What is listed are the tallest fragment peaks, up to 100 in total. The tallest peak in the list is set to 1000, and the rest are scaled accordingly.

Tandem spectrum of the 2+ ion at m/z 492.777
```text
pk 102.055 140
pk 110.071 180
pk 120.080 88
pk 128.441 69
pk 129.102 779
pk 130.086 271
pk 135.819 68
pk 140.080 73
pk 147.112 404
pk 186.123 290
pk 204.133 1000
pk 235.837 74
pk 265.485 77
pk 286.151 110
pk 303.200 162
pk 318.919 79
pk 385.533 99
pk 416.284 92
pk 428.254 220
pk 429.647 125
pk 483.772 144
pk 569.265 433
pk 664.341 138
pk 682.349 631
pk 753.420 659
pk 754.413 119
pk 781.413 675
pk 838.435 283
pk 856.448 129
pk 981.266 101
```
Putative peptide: ERGPELVGK (0.99)
Chemical formula: C42H73N13O14
Calculated monoisotopic mass: 983.5400 Da
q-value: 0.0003
Protein match: Phage tail tape measure protein (GXM18_17955, A0ABX6JAQ7)
Observed mass: 983.539 Da
Residues whose order the peaks leave open: G3-E5
Fragment matches: a1 102.06; y1-H2O 129.10; y1-NH3 130.09; y1 147.11; y2-H2O 186.12; y2 204.13; b2 286.15; y3 303.20; y4 416.28; y8++ 428.25; precursor-H2O++ 483.77; b5 569.27; b6-H2O 664.34; b6 682.35; a7 753.42; b7 781.41; b8 838.44

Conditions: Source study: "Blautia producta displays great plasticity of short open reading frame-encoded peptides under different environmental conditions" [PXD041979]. The origin of the sample is Blautia producta ATCC 27340 = DSM 2950. Conditions of this sample: strain: DSM 2950; genome: CP039126; material: cells; time: exponential phase; medium: YCFA; extract: low-molecular-weight fraction, basic depletion (ACN/TEAB). The proteins underwent trypsin digestion. Note that fragmentation was by HCD.